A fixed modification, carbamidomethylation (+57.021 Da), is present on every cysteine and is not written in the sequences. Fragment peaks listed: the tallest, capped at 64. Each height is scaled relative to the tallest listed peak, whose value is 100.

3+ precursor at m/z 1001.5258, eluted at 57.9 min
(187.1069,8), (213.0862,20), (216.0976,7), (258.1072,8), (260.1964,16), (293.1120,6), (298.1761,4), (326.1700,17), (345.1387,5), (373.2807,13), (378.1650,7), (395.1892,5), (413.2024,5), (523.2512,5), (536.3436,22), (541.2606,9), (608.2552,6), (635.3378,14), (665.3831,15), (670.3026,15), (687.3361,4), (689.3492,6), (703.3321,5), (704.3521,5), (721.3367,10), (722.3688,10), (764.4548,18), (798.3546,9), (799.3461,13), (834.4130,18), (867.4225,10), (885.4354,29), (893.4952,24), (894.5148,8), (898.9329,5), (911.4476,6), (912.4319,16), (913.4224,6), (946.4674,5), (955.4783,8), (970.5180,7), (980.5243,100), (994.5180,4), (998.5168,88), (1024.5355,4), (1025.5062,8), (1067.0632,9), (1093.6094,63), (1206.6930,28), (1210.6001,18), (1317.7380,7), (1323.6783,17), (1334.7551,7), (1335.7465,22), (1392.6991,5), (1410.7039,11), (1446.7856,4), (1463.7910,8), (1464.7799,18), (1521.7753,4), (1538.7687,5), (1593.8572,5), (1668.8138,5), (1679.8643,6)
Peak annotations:
213.0862,int PD
216.0976,int SQ
258.1072,int QE
260.1964,y2
293.1120,int YE
326.1700,int LPD
345.1387,int SQE
373.2807,y3
413.2024,int PDLS
536.3436,y4
541.2606,int PDLSQ
635.3378,b5
665.3831,y5
670.3026,int PDLSQE
704.3521,b6-H2O
722.3688,b6
764.4548,y6
834.4130,b14++
867.4225,b7-H2O
885.4354,b7
893.4952,y7
898.9329,b15++
946.4674,b16-H2O++
955.4783,b16++
970.5180,a8
980.5243,y8
994.5180,y17-NH3++
998.5168,b8
1093.6094,y9
1206.6930,y10
1210.6001,b10
1317.7380,y11-H2O
1323.6783,b11
1335.7465,y11
1392.6991,b12-H2O
1410.7039,b12
1446.7856,y12-H2O
1464.7799,y12
1538.7687,b13
1679.8643,y14
Best candidate: KYETLSYLPDLSQEQ(deam)LLSEVEYLLK
Match confidence: 80%
Not ruled out: KYETLSYLPDLSQEQLLSEVEYLLK with an M+1 precursor, probability 15%
Neutral mass: 3001.556 Da

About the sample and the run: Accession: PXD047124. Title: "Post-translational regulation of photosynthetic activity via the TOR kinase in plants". The sample derives from Nicotiana benthamiana. Conditions of this sample: material: leaf; treatment: AZD-8055 (TOR inhibitor); dose: 10 µM. Enzyme used for proteolysis: trypsin. MS/MS on Q Exactive, fragmentation by HCD.